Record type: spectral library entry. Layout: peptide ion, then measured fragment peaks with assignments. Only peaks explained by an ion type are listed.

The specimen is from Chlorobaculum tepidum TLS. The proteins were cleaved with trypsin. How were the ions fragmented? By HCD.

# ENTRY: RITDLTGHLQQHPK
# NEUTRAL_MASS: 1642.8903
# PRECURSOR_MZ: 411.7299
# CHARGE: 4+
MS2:
    750.426	15 <y6>
    637.340	10 <y5>
    620.314	6 <y5-NH3>
    599.352	11 <b5>
    523.280	11 <y9++>
    509.283	5 <y4>
    507.266	6 <internal-HLQQ>
    486.267	100 <b4>
    472.760	5 <y8++>
    469.238	5 <b4-NH3>
    468.256	5 <b4-H2O>
    444.246	19 <y7++>
    436.229	4 <internal-GHLQ>
    409.218	6 <internal-LTGH>
    394.184	4 <internal-QQH>
    381.224	13 <y3>
    371.240	14 <b3>
    353.230	15 <b3-H2O>
    343.245	6 <a3>
    308.173	6 <internal-GHL>
    296.135	22 <internal-TGH>
    278.124	6 <internal-TGH-H2O>
    270.192	28 <b2>
    251.150	4 <internal-HL>
    244.165	52 <y2>
    242.197	19 <a2>
    235.119	6 <internal-HP>
    226.155	12 <y2-H2O>
    223.156	5 <internal-HL-CO>
    195.087	21 <internal-GH>
Posterior probability: 99%

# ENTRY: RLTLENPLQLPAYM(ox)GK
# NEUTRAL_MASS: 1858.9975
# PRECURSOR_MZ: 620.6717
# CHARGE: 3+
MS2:
    1065.602	12 <b9>
    937.545	13 <b8>
    923.467	7 <y8>
    909.551	3 <a8>
    906.442	7 <y8-NH3>
    795.406	9 <y7>
    731.412	5 <y7-CH4SO>
    727.409	100 <b6>
    710.387	6 <b6-NH3>
    699.414	7 <a6>
    682.322	39 <y6>
    618.324	25 <y6-CH4SO>
    613.368	18 <b5>
    585.269	3 <y5>
    521.272	3 <y5-CH4SO>
    514.233	8 <y4>
    484.322	6 <b4>
    479.194	5 <internal-PAYM(ox)>
    450.235	5 <y4-CH4SO>
    445.241	7 <internal-LPAY>
    412.735	4 <b7++>
    364.209	7 <b6++>
    351.169	7 <y3>
    341.664	7 <y6++>
    339.203	6 <internal-PLQ>
    332.159	6 <internal-PAY>
    287.171	5 <y3-CH4SO>
    235.107	3 <internal-AY>
    215.139	4 <internal-LT>
    211.145	6 <internal-PL>
    204.134	3 <y2>
    197.128	5 <internal-LT-H2O>
    183.149	10 <internal-PL-CO>
Posterior probability: 99%